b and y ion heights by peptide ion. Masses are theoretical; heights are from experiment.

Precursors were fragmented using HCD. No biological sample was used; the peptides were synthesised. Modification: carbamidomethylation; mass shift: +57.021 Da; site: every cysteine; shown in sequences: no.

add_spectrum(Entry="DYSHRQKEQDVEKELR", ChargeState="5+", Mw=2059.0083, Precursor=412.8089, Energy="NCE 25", msms=[
    (175.119,52,"y1"),
    (273.174,26,"y4 2+"),
    (279.098,12,"b2"),
    (288.203,94,"y2"),
    (337.695,10,"y5 2+"),
    (387.229,82,"y6 2+"),
    (417.246,100,"y3"),
    (429.862,20,"b10 3+"),
    (444.743,20,"y7 2+"),
    (508.772,9,"y8 2+"),
    (519.950,29,"y12 3+"),
    (545.341,53,"y4"),
    (565.636,30,"y13 3+"),
    (573.293,7,"y9 2+"),
    (586.776,14,"b9 2+"),
    (594.647,24,"y14 3+"),
    (644.289,18,"b10 2+"),
    (674.383,29,"y5"),
    (693.823,12,"b11 2+"),
    (758.345,7,"b12 2+")
])

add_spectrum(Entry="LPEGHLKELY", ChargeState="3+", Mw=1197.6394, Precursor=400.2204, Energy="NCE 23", msms=[
    (182.081,7,"y1"),
    (211.144,1,"b2"),
    (267.637,1,"b5 2+"),
    (295.165,2,"y2"),
    (333.197,1,"y5 2+"),
    (340.187,1,"b3"),
    (388.227,1,"b7 2+"),
    (401.727,1,"y6 2+"),
    (424.208,1,"y3"),
    (430.237,2,"y7 2+"),
    (452.748,15,"b8 2+"),
    (494.759,6,"y8 2+"),
    (509.290,2,"b9 2+"),
    (534.267,6,"b5"),
    (543.285,100,"y9 2+"),
    (552.303,2,"y4"),
    (647.351,1,"b6"),
    (665.387,2,"y5"),
    (775.446,1,"b7"),
    (802.446,1,"y6"),
    (859.467,2,"y7"),
    (904.489,3,"b8"),
    (988.510,1,"y8")
])

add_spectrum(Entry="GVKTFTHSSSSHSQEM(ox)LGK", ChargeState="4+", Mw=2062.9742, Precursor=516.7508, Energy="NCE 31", msms=[
    (147.113,6,"y1"),
    (157.097,3,"b2"),
    (204.134,3,"y2"),
    (317.218,2,"y3"),
    (386.211,3,"b7 2+"),
    (404.697,2,"y7 2+"),
    (419.539,2,"b12 3+"),
    (429.727,2,"b8 2+"),
    (448.549,2,"b13 3+"),
    (473.227,5,"y8 2+"),
    (477.549,2,"y13 3+"),
    (491.236,1,"b14 3+"),
    (511.232,11,"y14 3+"),
    (516.759,100,"b10 2+"),
    (534.250,5,"b15 3+"),
    (560.255,3,"y15 3+"),
    (560.259,3,"y10 2+"),
    (583.262,6,"b16 3+"),
    (593.296,2,"y5"),
    (593.937,9,"y16 3+"),
    (603.775,4,"y11 2+"),
    (636.635,13,"y17 3+"),
    (647.291,11,"y12 2+"),
    (715.820,2,"y13 2+"),
    (721.355,2,"y6"),
    (808.387,5,"y7")
])

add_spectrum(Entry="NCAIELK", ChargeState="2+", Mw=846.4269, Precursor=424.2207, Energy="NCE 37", msms=[
    (147.113,78,"y1"),
    (260.197,100,"y2"),
    (275.081,23,"b2"),
    (346.118,16,"b3"),
    (389.239,40,"y3"),
    (459.202,2,"b4"),
    (502.324,57,"y4"),
    (573.361,31,"y5"),
    (733.391,2,"y6")
])

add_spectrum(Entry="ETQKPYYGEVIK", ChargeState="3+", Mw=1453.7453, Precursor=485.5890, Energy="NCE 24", msms=[
    (147.113,7,"y1"),
    (180.136,1,"y3 2+"),
    (231.098,2,"b2"),
    (244.658,1,"y4 2+"),
    (260.197,5,"y2"),
    (273.168,7,"y5 2+"),
    (354.700,22,"y6 2+"),
    (359.265,9,"y3"),
    (436.232,1,"y7 2+"),
    (455.719,1,"b7 2+"),
    (484.758,26,"y8 2+"),
    (487.251,1,"b4"),
    (488.308,10,"y4"),
    (545.329,100,"y5"),
    (548.805,50,"y9 2+"),
    (598.285,1,"b10 2+"),
    (612.835,11,"y10 2+"),
    (663.359,7,"y11 2+"),
    (708.393,41,"y6"),
    (747.367,1,"b6"),
    (871.456,4,"y7"),
    (968.509,7,"y8")
])

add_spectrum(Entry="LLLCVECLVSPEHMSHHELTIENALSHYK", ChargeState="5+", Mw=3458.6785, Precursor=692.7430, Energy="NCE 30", msms=[
    (147.113,23,"y1"),
    (227.175,93,"b2"),
    (240.134,4,"y6 3+"),
    (310.176,20,"y2"),
    (340.259,6,"b3"),
    (447.235,8,"y3"),
    (481.241,6,"y8 2+"),
    (534.267,55,"y4"),
    (637.312,5,"y16 3+"),
    (647.351,42,"y5"),
    (682.999,7,"y17 3+"),
    (718.388,22,"y6"),
    (758.364,45,"y19 3+"),
    (777.899,9,"y13 2+"),
    (787.374,100,"y20 3+"),
    (820.397,26,"y21 3+"),
    (832.431,35,"y7"),
    (846.429,9,"y14 2+"),
    (888.432,38,"b7"),
    (889.945,22,"y15 2+"),
    (911.435,26,"y23 3+"),
    (955.465,29,"y16 2+"),
    (961.474,28,"y8"),
    (987.472,20,"y25 3+"),
    (1074.558,8,"y9"),
    (1137.042,24,"y19 2+"),
    (1175.605,9,"y10"),
    (1180.558,24,"y20 2+"),
    (1230.092,15,"y21 2+"),
    (1288.690,10,"y11")
])

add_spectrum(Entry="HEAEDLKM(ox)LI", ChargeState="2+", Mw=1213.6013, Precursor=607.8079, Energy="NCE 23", msms=[
    (132.102,2,"y1"),
    (245.186,8,"y2"),
    (267.109,37,"b2"),
    (338.146,3,"b3"),
    (392.221,13,"y3"),
    (467.188,6,"b4"),
    (485.719,13,"b8 2+"),
    (520.316,5,"y4"),
    (542.261,100,"b9 2+"),
    (582.215,21,"b5"),
    (633.400,14,"y5"),
    (695.299,20,"b6"),
    (748.427,3,"y6"),
    (823.394,45,"b7"),
    (877.470,3,"y7"),
    (948.507,28,"y8"),
    (970.430,5,"b8"),
    (1077.550,12,"y9")
])

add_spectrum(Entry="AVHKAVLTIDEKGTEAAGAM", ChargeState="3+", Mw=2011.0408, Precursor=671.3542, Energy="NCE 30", msms=[
    (150.058,100,"y1"),
    (171.113,2,"b2"),
    (221.095,25,"y2"),
    (278.117,7,"y3"),
    (303.690,1,"b6 2+"),
    (308.172,17,"b3"),
    (349.154,3,"y4"),
    (360.232,4,"b7 2+"),
    (410.756,6,"b8 2+"),
    (420.191,1,"y5"),
    (436.267,12,"b4"),
    (467.298,4,"b9 2+"),
    (507.304,14,"b5"),
    (524.811,4,"b10 2+"),
    (540.237,1,"y11 2+"),
    (589.332,2,"b11 2+"),
    (606.372,19,"b6"),
    (653.380,2,"b12 2+"),
    (681.891,2,"b13 2+"),
    (719.456,16,"b7"),
    (732.414,2,"b14 2+"),
    (796.936,7,"b15 2+"),
    (820.504,10,"b8"),
    (832.454,15,"b16 2+"),
    (835.398,1,"y9"),
    (867.973,7,"b17 2+"),
    (896.484,26,"b18 2+"),
    (932.002,11,"b19 2+"),
    (933.588,7,"b9"),
    (964.440,1,"y10"),
    (1048.615,5,"b10"),
    (1079.467,3,"y11"),
    (1177.658,5,"b11"),
    (1192.551,1,"y12"),
    (1305.753,1,"b12"),
    (1362.774,1,"b13")
])

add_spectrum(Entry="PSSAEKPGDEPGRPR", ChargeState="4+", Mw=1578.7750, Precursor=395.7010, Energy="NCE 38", msms=[
    (175.119,11,"y1"),
    (185.092,6,"b2"),
    (272.124,9,"b3"),
    (272.172,17,"y2"),
    (291.677,61,"y5 2+"),
    (327.502,8,"y9 3+"),
    (343.161,5,"b4"),
    (356.198,36,"y6 2+"),
    (413.712,9,"y7 2+"),
    (442.223,36,"y8 2+"),
    (472.204,3,"b5"),
    (485.294,3,"y4"),
    (490.749,100,"y9 2+"),
    (554.797,9,"y10 2+"),
    (582.347,17,"y5"),
    (654.836,4,"y12 2+"),
    (711.390,5,"y6"),
    (883.438,4,"y8"),
    (980.491,6,"y9")
])

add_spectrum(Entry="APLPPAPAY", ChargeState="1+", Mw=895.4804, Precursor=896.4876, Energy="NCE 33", msms=[
    (169.097,11,"b2"),
    (182.081,1,"y1"),
    (253.118,1,"y2"),
    (282.181,3,"b3"),
    (350.171,19,"y3"),
    (379.234,9,"b4"),
    (421.208,3,"y4"),
    (476.287,3,"b5"),
    (518.261,7,"y5"),
    (547.324,10,"b6"),
    (615.314,100,"y6"),
    (644.377,1,"b7"),
    (715.414,1,"b8"),
    (728.398,1,"y7"),
    (825.451,1,"y8")
])

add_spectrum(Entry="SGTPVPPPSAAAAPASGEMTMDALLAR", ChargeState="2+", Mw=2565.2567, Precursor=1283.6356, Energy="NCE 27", msms=[
    (175.119,2,"y1"),
    (246.156,1,"y2"),
    (343.161,2,"b4"),
    (442.230,6,"b5"),
    (539.282,2,"b6"),
    (543.361,2,"y5"),
    (636.335,1,"b7"),
    (789.429,1,"y7"),
    (891.457,2,"b10"),
    (962.494,1,"b11"),
    (965.972,2,"y20 2+"),
    (1014.498,6,"y21 2+"),
    (1021.517,1,"y9"),
    (1033.531,2,"b12"),
    (1063.024,100,"y22 2+"),
    (1104.568,5,"b13"),
    (1112.559,1,"y23 2+"),
    (1161.085,2,"y24 2+"),
    (1207.581,1,"y11"),
    (1211.609,1,"y25 2+"),
    (1294.613,1,"y12"),
    (1365.650,1,"y13"),
    (1462.703,10,"y14"),
    (1533.740,3,"y15"),
    (1604.777,2,"y16"),
    (1675.814,2,"y17"),
    (1676.795,1,"b19"),
    (1930.936,1,"y20")
])

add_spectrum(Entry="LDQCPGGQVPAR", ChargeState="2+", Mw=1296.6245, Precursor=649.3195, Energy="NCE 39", msms=[
    (175.119,13,"y1"),
    (229.118,9,"b2"),
    (343.209,23,"y3"),
    (357.177,15,"b3"),
    (391.219,10,"y8 2+"),
    (442.277,5,"y4"),
    (471.235,2,"y9 2+"),
    (517.208,2,"b4"),
    (570.336,2,"y5"),
    (627.357,6,"y6"),
    (684.379,13,"y7"),
    (781.432,100,"y8"),
    (941.462,18,"y9"),
    (1052.483,5,"b10"),
    (1069.521,2,"y10")
])